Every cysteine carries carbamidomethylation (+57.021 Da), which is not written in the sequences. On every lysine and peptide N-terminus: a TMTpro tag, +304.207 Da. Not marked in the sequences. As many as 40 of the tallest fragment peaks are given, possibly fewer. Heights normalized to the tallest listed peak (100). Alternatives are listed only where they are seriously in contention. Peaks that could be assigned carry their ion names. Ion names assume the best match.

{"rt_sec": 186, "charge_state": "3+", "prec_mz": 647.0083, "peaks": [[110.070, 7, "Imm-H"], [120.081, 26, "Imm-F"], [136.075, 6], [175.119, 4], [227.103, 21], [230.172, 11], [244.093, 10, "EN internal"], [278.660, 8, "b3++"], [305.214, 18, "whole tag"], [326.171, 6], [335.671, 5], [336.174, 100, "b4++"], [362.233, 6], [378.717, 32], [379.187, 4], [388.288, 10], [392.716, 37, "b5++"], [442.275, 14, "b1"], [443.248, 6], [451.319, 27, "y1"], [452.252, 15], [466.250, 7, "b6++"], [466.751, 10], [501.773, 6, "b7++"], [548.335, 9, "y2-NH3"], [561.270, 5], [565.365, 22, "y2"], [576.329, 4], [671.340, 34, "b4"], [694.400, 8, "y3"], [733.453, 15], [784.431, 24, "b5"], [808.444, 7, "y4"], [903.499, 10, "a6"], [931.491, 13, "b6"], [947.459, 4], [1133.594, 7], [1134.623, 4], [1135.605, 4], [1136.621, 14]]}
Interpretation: HGGDLFAENENK (near certain, 99%)
Modifications: only the fixed ones
Elemental formula: C72[13C]14H133N19[15N]4O27
Calculated monoisotopic mass: 1938.0092 Da
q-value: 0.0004
Protein match: Ankyrin repeat and IBR domain-containing protein 1 (ANKIB1, Q9P2G1)
Protein positions: 167-178
Measured neutral mass: 1938.003 Da
Stretches of unproven order: none

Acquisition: The sample was taken from Homo sapiens. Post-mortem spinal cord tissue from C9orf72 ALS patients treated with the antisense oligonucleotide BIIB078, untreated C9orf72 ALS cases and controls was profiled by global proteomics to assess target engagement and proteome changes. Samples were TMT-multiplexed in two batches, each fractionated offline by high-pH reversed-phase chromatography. The sample: run type: fraction series; material: spinal cord tissue; extract: high-pH reversed-phase peptide fraction; fraction: 62. Peptides were generated by digestion with trypsin. Note that the data were acquired on Orbitrap Astral with HCD fragmentation.